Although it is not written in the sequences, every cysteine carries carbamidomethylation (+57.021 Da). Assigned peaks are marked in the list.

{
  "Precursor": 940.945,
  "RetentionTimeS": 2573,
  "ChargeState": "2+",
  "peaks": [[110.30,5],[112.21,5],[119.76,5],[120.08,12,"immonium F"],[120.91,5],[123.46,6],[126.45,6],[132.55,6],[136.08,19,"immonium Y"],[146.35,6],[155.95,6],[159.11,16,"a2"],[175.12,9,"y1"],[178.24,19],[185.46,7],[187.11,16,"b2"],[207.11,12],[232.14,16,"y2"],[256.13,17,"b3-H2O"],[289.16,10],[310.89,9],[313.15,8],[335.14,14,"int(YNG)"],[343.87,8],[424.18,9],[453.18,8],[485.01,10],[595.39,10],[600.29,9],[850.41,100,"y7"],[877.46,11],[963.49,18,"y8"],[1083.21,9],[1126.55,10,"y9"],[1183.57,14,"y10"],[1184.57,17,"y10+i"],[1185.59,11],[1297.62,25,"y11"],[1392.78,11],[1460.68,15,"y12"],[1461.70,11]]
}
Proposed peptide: SVSFYNGYIPTQYEGR
Confidence in the match: 99%
Modifications: none
Elemental formula: C86H121N21O27
Calculated monoisotopic mass: 1879.8741 Da
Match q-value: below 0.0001
Measured neutral mass: 1879.875 Da
Stretches of unproven order: S1-V2, S3-F4, P10-E14

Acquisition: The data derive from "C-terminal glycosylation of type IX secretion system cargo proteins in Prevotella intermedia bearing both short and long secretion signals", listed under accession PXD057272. The sample comes from Prevotella intermedia ATCC 25611 = DSM 20706. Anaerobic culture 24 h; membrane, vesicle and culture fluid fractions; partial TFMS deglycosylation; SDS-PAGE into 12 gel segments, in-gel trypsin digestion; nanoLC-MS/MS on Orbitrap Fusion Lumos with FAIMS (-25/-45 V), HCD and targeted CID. Experimental condition: strain: ATCC 25611; medium: brain-heart infusion and tryptic soy broth with hemin, vitamin K and cysteine; time: 24 h growth. Digest: trypsin. Recorded on Orbitrap Fusion Lumos.